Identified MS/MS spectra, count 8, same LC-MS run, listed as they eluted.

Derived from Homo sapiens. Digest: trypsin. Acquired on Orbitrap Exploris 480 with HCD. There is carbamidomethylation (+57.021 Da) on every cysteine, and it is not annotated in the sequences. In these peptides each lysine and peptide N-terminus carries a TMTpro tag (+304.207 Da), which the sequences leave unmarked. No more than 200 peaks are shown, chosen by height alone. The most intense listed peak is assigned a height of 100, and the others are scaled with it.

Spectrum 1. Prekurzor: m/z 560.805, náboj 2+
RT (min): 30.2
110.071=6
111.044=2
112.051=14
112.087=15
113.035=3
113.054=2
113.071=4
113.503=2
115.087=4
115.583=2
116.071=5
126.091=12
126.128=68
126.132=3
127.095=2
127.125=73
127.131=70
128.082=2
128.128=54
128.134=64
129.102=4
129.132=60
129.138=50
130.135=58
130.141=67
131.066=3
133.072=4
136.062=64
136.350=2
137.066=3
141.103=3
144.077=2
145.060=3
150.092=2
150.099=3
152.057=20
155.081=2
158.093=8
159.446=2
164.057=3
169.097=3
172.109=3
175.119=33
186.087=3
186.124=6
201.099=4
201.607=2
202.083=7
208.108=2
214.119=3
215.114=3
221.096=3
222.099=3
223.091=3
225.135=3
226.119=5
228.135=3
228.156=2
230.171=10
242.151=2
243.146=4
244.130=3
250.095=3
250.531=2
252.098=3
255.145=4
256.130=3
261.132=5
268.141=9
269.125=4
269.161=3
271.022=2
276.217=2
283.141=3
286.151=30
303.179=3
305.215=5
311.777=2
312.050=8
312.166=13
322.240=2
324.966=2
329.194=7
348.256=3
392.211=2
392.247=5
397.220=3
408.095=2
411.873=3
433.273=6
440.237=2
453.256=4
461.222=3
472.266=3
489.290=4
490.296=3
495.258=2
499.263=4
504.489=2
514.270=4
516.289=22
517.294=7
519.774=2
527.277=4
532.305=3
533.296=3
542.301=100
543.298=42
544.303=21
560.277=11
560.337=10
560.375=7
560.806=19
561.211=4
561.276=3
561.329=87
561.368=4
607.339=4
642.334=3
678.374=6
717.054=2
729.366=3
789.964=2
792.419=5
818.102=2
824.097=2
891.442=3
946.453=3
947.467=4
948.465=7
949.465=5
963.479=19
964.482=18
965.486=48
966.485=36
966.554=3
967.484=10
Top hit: SSQANPGR
How sure: 0.90
Elemental formula: C39[13C]7H78N14[15N]2O16 | Explained intensity: 44% | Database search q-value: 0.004
Assigned peaks:
175.119 → y1 +R
329.194 → y3 +PG
514.270 → y5 +AN
642.334 → y6 +Q
729.366 → y7 +S
392.247 → b1 +S
607.339 → b3 +SQ
678.374 → b4 +A
792.419 → b5 +N
158.093 → y1-NH3
215.114 → y2-NH3
312.166 → y3-NH3
560.806 → p^2
112.087 → R-NH3 immonium
305.215 → cleaved tag
126.128 → reporter
126.132 → reporter
127.125 → reporter
127.131 → reporter
128.128 → reporter
128.134 → reporter
129.132 → reporter
129.138 → reporter
130.135 → reporter
130.141 → reporter

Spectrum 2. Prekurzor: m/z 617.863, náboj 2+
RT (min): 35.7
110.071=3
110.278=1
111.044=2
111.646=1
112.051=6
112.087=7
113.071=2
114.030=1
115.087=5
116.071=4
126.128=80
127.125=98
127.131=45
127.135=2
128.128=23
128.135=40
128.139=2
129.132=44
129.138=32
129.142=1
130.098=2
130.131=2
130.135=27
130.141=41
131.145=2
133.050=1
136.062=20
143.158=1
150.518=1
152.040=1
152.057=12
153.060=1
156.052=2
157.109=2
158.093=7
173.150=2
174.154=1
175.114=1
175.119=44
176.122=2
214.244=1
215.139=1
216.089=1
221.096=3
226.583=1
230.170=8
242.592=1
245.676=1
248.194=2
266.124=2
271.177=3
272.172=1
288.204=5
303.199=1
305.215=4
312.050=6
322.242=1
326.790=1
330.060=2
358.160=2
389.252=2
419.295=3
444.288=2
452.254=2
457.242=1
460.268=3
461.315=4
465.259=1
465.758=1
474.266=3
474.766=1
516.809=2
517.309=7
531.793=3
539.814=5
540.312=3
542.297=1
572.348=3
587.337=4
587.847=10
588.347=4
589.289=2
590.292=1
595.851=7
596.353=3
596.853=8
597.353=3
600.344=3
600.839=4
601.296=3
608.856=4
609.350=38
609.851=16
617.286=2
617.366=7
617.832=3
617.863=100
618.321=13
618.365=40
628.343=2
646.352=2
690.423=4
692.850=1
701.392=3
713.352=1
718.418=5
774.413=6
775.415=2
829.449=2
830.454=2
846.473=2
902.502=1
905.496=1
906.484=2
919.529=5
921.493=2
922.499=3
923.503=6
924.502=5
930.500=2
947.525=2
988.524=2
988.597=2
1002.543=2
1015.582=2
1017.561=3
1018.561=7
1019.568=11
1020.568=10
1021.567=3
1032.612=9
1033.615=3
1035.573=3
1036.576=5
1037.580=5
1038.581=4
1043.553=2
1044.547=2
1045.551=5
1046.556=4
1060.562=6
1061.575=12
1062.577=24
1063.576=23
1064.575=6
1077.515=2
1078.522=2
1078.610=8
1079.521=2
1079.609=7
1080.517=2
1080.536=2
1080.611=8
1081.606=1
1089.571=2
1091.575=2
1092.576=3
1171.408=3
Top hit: RQEQTLR
How sure: 0.99
Elemental formula: C45[13C]7H92N16[15N]2O16 | Explained intensity: 64% | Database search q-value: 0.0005
Assigned peaks:
175.119 → y1 +R
288.204 → y2 +L
389.252 → y3 +T
517.309 → y4 +Q
646.352 → y5 +E
774.413 → y6 +Q
461.315 → b1 +R
718.418 → b3 +QE
846.473 → b4 +Q
947.525 → b5 +T
474.266 → b5^2
157.109 → y1-H2O
158.093 → y1-NH3
271.177 → y2-NH3
628.343 → y5-H2O
572.348 → b2-NH3
701.392 → b3-NH3
829.449 → b4-NH3
930.500 → b5-NH3
465.259 → b5-H2O^2
465.758 → b5-NH3^2
690.423 → a3
919.529 → a5
608.856 → p-H2O^2
609.350 → p-NH3^2
617.863 → p^2
112.087 → R-NH3 immonium
305.215 → cleaved tag
126.128 → reporter
127.125 → reporter
127.131 → reporter
127.135 → reporter
128.128 → reporter
128.135 → reporter
128.139 → reporter
129.132 → reporter
129.138 → reporter
129.142 → reporter
130.131 → reporter
130.135 → reporter
130.141 → reporter
131.145 → reporter
176.122 → y1+i
474.766 → b5^2+i
609.851 → p-NH3^2+i
618.365 → p^2+i
775.415 → y6+i
830.454 → b4-NH3+i

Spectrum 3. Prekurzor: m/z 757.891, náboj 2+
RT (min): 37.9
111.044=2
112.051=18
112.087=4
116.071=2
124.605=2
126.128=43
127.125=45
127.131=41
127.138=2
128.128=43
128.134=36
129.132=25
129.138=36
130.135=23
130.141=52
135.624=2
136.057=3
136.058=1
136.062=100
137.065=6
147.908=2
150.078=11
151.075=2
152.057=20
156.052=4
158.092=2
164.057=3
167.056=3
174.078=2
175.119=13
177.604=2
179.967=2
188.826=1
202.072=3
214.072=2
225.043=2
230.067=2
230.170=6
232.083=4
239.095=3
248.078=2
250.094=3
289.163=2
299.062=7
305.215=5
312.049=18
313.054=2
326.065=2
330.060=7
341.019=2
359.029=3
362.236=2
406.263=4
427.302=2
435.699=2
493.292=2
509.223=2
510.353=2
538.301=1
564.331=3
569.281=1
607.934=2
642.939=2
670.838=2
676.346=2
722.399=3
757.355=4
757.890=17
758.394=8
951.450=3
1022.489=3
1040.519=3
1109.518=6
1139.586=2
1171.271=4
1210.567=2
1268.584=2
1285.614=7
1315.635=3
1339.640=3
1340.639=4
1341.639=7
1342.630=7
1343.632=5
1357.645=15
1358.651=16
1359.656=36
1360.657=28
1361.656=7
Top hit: TSAGTSSSGVSNR
How sure: 0.90
Elemental formula: C53[13C]7H104N18[15N]2O25 | Explained intensity: 50% | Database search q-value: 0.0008
Assigned peaks:
175.119 → y1 +R
289.163 → y2 +N
951.450 → y10
1022.489 → y11 +A
1109.518 → y12 +S
406.263 → b1 +T
493.292 → b2 +S
564.331 → b3 +A
722.399 → b5 +GT
1040.519 → b9
1139.586 → b10 +V
158.092 → y1-NH3
757.890 → p^2
112.087 → R-NH3 immonium
305.215 → cleaved tag
126.128 → reporter
127.125 → reporter
127.131 → reporter
127.138 → reporter
128.128 → reporter
128.134 → reporter
129.132 → reporter
129.138 → reporter
130.135 → reporter
130.141 → reporter
758.394 → p^2+i

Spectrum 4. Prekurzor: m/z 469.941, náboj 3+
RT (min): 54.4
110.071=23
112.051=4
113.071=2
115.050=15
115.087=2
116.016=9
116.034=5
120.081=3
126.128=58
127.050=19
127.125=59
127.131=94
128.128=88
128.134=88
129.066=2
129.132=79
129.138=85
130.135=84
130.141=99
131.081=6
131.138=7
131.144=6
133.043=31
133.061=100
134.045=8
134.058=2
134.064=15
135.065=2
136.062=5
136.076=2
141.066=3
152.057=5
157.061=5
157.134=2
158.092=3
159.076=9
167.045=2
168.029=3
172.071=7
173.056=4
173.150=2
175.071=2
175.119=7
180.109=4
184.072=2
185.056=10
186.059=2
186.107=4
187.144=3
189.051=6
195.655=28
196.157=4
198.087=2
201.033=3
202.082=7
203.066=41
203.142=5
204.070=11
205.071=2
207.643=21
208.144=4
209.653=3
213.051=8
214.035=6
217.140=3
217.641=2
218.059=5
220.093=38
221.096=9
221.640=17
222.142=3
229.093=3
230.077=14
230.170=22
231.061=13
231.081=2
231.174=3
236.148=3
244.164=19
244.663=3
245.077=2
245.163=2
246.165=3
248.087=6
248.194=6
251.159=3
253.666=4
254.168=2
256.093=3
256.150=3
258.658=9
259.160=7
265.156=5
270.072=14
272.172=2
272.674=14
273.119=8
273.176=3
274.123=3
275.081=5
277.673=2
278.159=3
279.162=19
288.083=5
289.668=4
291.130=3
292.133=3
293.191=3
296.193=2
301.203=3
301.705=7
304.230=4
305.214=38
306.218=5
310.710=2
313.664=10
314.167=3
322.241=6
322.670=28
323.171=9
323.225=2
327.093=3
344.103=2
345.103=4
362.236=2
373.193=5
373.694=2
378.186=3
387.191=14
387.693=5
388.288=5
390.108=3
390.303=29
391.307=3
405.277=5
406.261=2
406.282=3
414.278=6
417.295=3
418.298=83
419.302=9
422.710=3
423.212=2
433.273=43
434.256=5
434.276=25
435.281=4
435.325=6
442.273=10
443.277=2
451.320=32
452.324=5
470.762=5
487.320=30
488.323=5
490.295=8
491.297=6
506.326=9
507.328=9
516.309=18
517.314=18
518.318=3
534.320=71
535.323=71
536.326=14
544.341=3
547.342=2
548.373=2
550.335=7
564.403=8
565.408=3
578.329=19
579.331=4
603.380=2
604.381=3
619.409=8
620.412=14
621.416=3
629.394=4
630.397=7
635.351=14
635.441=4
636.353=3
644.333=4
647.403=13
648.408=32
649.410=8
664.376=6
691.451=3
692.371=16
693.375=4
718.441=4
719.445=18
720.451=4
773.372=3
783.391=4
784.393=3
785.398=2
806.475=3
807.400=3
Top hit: HSDEALK
How sure: 0.90
Elemental formula: C49[13C]14H104N12[15N]4O19 | Explained intensity: 40% | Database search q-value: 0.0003
Assigned peaks:
451.320 → y1 +K
564.403 → y2 +L
635.441 → y3 +A
442.273 → b1 +H
221.640 → b1^2
265.156 → b2^2 +S
644.333 → b3 +D
322.670 → b3^2
773.372 → b4 +E
387.191 → b4^2
422.710 → b5^2 +A
256.150 → b2-H2O^2
313.664 → b3-H2O^2
378.186 → b4-H2O^2
414.278 → a1
110.071 → H immonium
305.214 → cleaved tag
126.128 → reporter
127.125 → reporter
127.131 → reporter
128.128 → reporter
128.134 → reporter
129.132 → reporter
129.138 → reporter
130.135 → reporter
130.141 → reporter
131.138 → reporter
131.144 → reporter
222.142 → b1^2+i
306.218 → cleaved tag+i
314.167 → b3-H2O^2+i
323.171 → b3^2+i
387.693 → b4^2+i
423.212 → b5^2+i
443.277 → b1+i
452.324 → y1+i
565.408 → y2+i

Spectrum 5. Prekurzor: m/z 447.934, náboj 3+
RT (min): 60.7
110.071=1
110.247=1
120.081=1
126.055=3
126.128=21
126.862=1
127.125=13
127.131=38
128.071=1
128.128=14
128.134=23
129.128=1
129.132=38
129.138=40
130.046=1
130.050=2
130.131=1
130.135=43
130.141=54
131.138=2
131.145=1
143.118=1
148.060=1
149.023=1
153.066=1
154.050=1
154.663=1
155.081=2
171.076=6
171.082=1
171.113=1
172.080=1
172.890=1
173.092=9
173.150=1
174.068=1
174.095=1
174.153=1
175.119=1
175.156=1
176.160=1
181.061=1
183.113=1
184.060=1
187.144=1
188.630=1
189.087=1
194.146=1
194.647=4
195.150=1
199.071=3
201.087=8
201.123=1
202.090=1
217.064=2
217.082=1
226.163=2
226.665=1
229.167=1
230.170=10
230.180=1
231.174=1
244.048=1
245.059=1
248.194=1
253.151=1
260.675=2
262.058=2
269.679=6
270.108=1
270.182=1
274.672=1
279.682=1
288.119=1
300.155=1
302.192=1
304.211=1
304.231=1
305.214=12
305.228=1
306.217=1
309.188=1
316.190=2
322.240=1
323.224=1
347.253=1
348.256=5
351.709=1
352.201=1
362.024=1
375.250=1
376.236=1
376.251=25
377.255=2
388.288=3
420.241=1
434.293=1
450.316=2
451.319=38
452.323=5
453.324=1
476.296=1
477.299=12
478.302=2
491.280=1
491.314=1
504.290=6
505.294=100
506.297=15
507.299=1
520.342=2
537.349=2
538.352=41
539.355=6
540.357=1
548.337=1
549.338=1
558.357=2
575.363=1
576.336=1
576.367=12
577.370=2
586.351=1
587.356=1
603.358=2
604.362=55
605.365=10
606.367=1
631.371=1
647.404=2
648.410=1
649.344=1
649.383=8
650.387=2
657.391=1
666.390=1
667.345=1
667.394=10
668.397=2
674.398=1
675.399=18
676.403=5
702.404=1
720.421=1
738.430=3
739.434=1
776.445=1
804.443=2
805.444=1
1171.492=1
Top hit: AEVAESK
How sure: 0.99
Elemental formula: C46[13C]14H102N10[15N]4O19 | Explained intensity: 89% | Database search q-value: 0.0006
Assigned peaks:
451.319 → y1 +K
226.163 → y1^2
538.352 → y2 +S
269.679 → y2^2
667.394 → y3 +E
738.430 → y4 +A
376.251 → b1 +A
505.294 → b2 +E
604.362 → b3 +V
675.399 → b4 +A
804.443 → b5 +E
434.293 → y1-NH3
520.342 → y2-H2O
260.675 → y2-H2O^2
649.383 → y3-H2O
720.421 → y4-H2O
586.351 → b3-H2O
657.391 → b4-H2O
348.256 → a1
477.299 → a2
576.367 → a3
647.404 → a4
776.445 → a5
143.118 → internal VA-CO
171.113 → internal VA
173.092 → internal AE-CO
189.087 → internal ES-CO
199.071 → internal ES-H2O
201.087 → internal AE
217.082 → internal ES
270.108 → internal AES-H2O
288.119 → internal AES
300.155 → internal EVA
305.214 → cleaved tag
126.128 → reporter
127.125 → reporter
127.131 → reporter
128.128 → reporter
128.134 → reporter
129.128 → reporter
129.132 → reporter
129.138 → reporter
130.131 → reporter
130.135 → reporter
130.141 → reporter
131.138 → reporter
131.145 → reporter
174.095 → internal AE-CO+i
202.090 → internal AE+i
226.665 → y1^2+i
270.182 → y2^2+i
306.217 → cleaved tag+i
377.255 → b1+i
452.323 → y1+i
453.324 → y1+2i
478.302 → a2+i
506.297 → b2+i
507.299 → b2+2i
539.355 → y2+i
540.357 → y2+2i
577.370 → a3+i
587.356 → b3-H2O+i
605.365 → b3+i
606.367 → b3+2i
648.410 → a4+i
650.387 → y3-H2O+i
668.397 → y3+i
676.403 → b4+i
739.434 → y4+i
805.444 → b5+i

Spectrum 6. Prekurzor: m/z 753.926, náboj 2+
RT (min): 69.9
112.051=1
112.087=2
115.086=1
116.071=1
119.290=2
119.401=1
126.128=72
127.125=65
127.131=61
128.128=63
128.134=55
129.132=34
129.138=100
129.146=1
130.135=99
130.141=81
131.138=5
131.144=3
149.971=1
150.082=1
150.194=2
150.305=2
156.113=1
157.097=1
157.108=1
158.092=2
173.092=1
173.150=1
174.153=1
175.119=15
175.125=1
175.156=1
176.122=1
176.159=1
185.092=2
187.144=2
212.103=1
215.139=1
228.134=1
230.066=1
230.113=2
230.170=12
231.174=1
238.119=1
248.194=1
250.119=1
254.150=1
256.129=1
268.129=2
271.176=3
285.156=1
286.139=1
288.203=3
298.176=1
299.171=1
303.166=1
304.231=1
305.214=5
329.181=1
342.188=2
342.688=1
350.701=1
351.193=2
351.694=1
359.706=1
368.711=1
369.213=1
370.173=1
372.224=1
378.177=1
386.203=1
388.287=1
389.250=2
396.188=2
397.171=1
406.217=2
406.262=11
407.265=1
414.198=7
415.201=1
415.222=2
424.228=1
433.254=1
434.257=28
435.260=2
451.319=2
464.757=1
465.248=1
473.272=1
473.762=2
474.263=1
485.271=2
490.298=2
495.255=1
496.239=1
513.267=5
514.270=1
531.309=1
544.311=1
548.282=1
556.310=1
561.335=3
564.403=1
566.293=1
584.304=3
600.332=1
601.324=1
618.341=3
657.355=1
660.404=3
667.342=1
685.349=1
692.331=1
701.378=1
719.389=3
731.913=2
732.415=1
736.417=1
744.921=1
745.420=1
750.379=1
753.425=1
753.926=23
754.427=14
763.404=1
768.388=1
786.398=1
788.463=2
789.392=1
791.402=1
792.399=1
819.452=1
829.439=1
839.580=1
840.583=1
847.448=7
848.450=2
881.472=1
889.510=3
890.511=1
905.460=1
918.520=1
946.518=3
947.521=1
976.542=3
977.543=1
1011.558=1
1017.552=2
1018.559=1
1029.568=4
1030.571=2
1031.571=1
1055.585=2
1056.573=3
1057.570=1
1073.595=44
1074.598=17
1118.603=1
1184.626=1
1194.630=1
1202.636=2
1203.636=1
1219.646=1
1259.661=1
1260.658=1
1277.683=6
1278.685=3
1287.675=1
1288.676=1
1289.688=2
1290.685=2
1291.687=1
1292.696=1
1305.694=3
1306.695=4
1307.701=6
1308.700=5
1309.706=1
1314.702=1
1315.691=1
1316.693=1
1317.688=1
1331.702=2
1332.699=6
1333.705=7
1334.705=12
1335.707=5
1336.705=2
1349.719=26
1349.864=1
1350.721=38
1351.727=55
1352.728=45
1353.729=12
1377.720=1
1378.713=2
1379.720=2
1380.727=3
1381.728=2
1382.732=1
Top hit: EPSTQVATTLR
How sure: 0.99
Elemental formula: C58[13C]7H112N16[15N]2O22 | Explained intensity: 70% | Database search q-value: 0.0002
Assigned peaks:
175.119 → y1 +R
288.203 → y2 +L
389.250 → y3 +T
490.298 → y4 +T
561.335 → y5 +A
660.404 → y6 +V
788.463 → y7 +Q
889.510 → y8 +T
976.542 → y9 +S
1073.595 → y10 +P
434.257 → b1 +E
531.309 → b2 +P
618.341 → b3 +S
719.389 → b4 +T
847.448 → b5 +Q
946.518 → b6 +V
1017.552 → b7 +A
1118.603 → b8 +T
1219.646 → b9 +T
157.108 → y1-H2O
158.092 → y1-NH3
271.176 → y2-NH3
372.224 → y3-NH3
473.272 → y4-NH3
544.311 → y5-NH3
1055.585 → y10-H2O
1056.573 → y10-NH3
600.332 → b3-H2O
701.378 → b4-H2O
829.439 → b5-H2O
406.262 → a1
819.452 → a5
918.520 → a6
744.921 → p-H2O^2
753.926 → p^2
268.129 → internal PST-H2O
286.139 → internal PST
299.171 → internal QVA
329.181 → internal TQV
414.198 → internal PSTQ
513.267 → internal PSTQV
584.304 → internal PSTQVA
112.087 → R-NH3 immonium
305.214 → cleaved tag
126.128 → reporter
127.125 → reporter
127.131 → reporter
128.128 → reporter
128.134 → reporter
129.132 → reporter
129.138 → reporter
130.135 → reporter
130.141 → reporter
131.138 → reporter
131.144 → reporter
176.122 → y1+i
407.265 → a1+i
415.201 → internal PSTQ+i
435.260 → b1+i
514.270 → internal PSTQV+i
745.420 → p-H2O^2+i
754.427 → p^2+i
848.450 → b5+i
890.511 → y8+i
947.521 → b6+i
977.543 → y9+i
1018.559 → b7+i
1057.570 → y10-NH3+i
1074.598 → y10+i

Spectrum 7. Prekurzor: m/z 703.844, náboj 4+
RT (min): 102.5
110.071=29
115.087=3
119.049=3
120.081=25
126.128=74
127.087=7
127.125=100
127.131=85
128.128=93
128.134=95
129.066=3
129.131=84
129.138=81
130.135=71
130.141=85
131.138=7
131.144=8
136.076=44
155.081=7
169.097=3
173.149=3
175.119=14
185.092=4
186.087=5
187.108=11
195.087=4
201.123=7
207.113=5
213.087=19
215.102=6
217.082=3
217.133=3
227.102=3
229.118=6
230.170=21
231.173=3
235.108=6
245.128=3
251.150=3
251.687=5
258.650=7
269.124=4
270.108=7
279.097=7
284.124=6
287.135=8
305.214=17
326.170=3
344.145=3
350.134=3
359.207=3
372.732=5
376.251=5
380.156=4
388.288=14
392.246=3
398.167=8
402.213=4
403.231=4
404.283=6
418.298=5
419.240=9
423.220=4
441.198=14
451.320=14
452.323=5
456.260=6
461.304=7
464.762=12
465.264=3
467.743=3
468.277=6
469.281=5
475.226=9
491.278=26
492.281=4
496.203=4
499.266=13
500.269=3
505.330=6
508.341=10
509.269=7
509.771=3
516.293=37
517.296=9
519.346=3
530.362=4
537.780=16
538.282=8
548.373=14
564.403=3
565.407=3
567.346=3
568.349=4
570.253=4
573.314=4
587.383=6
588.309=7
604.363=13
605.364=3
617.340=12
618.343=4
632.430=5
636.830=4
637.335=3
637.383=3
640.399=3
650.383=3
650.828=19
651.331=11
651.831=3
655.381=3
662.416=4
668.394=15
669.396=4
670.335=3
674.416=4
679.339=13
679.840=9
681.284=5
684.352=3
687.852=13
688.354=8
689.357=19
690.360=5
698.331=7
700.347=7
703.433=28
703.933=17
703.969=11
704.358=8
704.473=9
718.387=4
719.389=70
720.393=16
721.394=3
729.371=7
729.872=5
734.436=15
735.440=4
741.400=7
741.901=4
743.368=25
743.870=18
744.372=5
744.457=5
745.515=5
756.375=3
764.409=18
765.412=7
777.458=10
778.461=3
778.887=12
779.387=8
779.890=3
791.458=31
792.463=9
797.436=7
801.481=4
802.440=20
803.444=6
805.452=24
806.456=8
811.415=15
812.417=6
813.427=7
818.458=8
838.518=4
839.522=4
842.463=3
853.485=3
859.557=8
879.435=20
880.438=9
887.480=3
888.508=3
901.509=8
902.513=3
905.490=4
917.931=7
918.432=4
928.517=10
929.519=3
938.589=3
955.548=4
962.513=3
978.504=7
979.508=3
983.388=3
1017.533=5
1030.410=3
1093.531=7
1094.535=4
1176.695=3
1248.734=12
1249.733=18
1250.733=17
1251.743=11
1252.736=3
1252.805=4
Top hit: VTYHPDGPEGQAYDVDFTPPFR
How sure: 0.99
Elemental formula: C123[13C]7H183N29[15N]2O39 | Explained intensity: 58% | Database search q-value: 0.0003
Assigned peaks:
175.119 → y1 +R
419.240 → y3 +PF
516.293 → y4 +P
258.650 → y4^2
617.340 → y5 +T
764.409 → y6 +F
879.435 → y7 +D
978.504 → y8 +V
1093.531 → y9 +D
404.283 → b1 +V
505.330 → b2 +T
668.394 → b3 +Y
805.452 → b4 +H
403.231 → b4^2
1017.533 → b6 +PD
509.269 → b6^2
537.780 → b7^2 +G
650.828 → b9^2 +PE
679.339 → b10^2 +G
743.368 → b11^2 +Q
778.887 → b12^2 +A
917.931 → b14^2 +YD
402.213 → y3-NH3
499.266 → y4-NH3
650.383 → b3-H2O
670.335 → b10-H2O^2
640.399 → a3
777.458 → a4
270.108 → internal PDG
284.124 → internal GPE
350.134 → internal AYD
496.203 → internal PDGPE
110.071 → H immonium
120.081 → F immonium
136.076 → Y immonium
305.214 → cleaved tag
126.128 → reporter
127.125 → reporter
127.131 → reporter
128.128 → reporter
128.134 → reporter
129.131 → reporter
129.138 → reporter
130.135 → reporter
130.141 → reporter
131.138 → reporter
131.144 → reporter
500.269 → y4-NH3+i
509.771 → b6^2+i
517.296 → y4+i
538.282 → b7^2+i
618.343 → y5+i
651.331 → b9^2+i
651.831 → b9^2+2i
669.396 → b3+i
679.840 → b10^2+i
743.870 → b11^2+i
744.372 → b11^2+2i
765.412 → y6+i
778.461 → a4+i
779.387 → b12^2+i
779.890 → b12^2+2i
806.456 → b4+i
880.438 → y7+i
918.432 → b14^2+i
979.508 → y8+i
1094.535 → y9+i

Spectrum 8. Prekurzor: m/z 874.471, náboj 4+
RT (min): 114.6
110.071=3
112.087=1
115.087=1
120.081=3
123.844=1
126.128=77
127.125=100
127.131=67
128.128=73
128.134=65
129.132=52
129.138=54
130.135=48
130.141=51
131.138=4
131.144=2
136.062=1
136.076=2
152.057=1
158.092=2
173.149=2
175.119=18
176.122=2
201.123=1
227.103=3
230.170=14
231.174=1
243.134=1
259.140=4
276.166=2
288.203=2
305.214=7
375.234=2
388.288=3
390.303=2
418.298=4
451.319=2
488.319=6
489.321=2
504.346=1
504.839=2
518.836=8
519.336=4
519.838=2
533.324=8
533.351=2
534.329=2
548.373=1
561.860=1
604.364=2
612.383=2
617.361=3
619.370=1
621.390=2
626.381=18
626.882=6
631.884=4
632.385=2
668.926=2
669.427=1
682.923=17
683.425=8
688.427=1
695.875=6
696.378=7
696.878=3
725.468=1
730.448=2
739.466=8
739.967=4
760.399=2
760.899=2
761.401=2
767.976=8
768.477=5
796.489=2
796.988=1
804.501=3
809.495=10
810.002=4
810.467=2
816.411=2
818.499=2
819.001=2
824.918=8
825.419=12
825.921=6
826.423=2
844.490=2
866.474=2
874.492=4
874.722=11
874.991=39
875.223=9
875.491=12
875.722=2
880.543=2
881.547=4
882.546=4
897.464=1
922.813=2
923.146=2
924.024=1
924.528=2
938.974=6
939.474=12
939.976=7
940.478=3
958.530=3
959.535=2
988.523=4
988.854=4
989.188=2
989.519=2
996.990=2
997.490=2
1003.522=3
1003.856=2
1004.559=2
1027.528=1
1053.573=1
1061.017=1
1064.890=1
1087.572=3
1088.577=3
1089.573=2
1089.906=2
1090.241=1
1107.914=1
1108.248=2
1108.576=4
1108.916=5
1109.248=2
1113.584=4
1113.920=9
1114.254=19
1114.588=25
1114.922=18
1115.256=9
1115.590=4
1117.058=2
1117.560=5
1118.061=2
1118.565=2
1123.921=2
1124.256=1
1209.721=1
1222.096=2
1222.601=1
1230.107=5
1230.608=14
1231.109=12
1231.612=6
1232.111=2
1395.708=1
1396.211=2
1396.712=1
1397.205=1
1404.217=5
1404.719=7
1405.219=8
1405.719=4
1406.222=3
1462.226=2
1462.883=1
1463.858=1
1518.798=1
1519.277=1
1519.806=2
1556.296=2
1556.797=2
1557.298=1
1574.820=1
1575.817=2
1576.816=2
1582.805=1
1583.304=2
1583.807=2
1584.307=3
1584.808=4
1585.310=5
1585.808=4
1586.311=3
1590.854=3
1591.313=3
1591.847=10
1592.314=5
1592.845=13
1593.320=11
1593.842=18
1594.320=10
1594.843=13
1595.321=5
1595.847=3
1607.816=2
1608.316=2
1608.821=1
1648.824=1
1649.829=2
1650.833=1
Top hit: LDAKPELQDLDEEFRENNIEIVTR
How sure: 0.99
Elemental formula: C140[13C]14H250N36[15N]4O51 | Explained intensity: 57% | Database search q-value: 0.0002
Assigned peaks:
175.119 → y1 +R
276.166 → y2 +T
375.234 → y3 +V
488.319 → y4 +I
617.361 → y5 +E
730.448 → y6 +I
844.490 → y7 +N
958.530 → y8 +N
1087.572 → y9 +E
695.875 → y11^2 +FR
760.399 → y12^2 +E
1648.824 → y13 +E
824.918 → y13^2
938.974 → y15^2 +LD
1117.058 → y18^2 +LQD
1230.107 → y20^2 +PE
418.298 → b1 +L
533.324 → b2 +D
604.364 → b3 +A
518.836 → b4^2 +K
631.884 → b6^2 +PE
688.427 → b7^2 +L
924.024 → b11^2
158.092 → y1-NH3
259.140 → y2-NH3
816.411 → y13-NH3^2
390.303 → a1
619.370 → internal DAK
112.087 → R-NH3 immonium
120.081 → F immonium
305.214 → cleaved tag
126.128 → reporter
127.125 → reporter
127.131 → reporter
128.128 → reporter
128.134 → reporter
129.132 → reporter
129.138 → reporter
130.135 → reporter
130.141 → reporter
131.138 → reporter
131.144 → reporter
176.122 → y1+i
489.321 → y4+i
519.336 → b4^2+i
519.838 → b4^2+2i
534.329 → b2+i
632.385 → b6^2+i
696.378 → y11^2+i
696.878 → y11^2+2i
760.899 → y12^2+i
761.401 → y12^2+2i
825.419 → y13^2+i
825.921 → y13^2+2i
826.423 → y13^2+3i
924.528 → b11^2+i
939.474 → y15^2+i
939.976 → y15^2+2i
940.478 → y15^2+3i
959.535 → y8+i
1088.577 → y9+i
1089.573 → y9+2i
1649.829 → y13+i
1650.833 → y13+2i